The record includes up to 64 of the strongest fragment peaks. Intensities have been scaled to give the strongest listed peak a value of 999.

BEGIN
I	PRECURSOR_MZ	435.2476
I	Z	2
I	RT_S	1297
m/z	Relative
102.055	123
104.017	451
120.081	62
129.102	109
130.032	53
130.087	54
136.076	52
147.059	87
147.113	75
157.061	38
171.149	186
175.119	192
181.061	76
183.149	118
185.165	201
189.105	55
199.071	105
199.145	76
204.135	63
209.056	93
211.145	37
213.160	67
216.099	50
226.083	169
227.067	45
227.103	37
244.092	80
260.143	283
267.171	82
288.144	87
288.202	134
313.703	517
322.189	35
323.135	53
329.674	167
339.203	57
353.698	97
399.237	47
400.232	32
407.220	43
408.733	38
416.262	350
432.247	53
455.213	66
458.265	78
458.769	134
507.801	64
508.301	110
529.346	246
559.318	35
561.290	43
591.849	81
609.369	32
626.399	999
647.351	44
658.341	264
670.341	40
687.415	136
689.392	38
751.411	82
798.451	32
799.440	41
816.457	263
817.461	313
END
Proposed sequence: ENPLQIR
Assignment confidence: 99%
Modified residues: none | Calculated mass: 868.4767 Da | Precursor error: +4.6 ppm | Cleavages seen: 5 of 6 | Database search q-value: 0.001 | Precursor neutral mass: 868.481 Da | Residues whose order the peaks leave open: E1-N2
Ion assignments:
175.12: y1+
288.20: y2+
416.26: y3+
529.35: y4+
626.40: y5+
313.70: y5++
244.09: b2+
399.24: y3-NH3+
609.37: y5-NH3+
226.08: b2-H2O+
227.07: b2-NH3+
323.14: b3-H2O+
102.06: a1+
216.10: a2+
339.20: internal-PLQ

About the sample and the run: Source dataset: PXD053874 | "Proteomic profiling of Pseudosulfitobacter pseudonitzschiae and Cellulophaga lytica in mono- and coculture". The study's record names Cellulophaga lytica and Pseudosulfitobacter pseudonitzschiae. Sample details: material: cells from agar colonies; medium: RMAR agar (1.2% agar). The proteins had been digested by trypsin. Spectra were acquired by HCD fragmentation; the instrument was Orbitrap Exploris 480.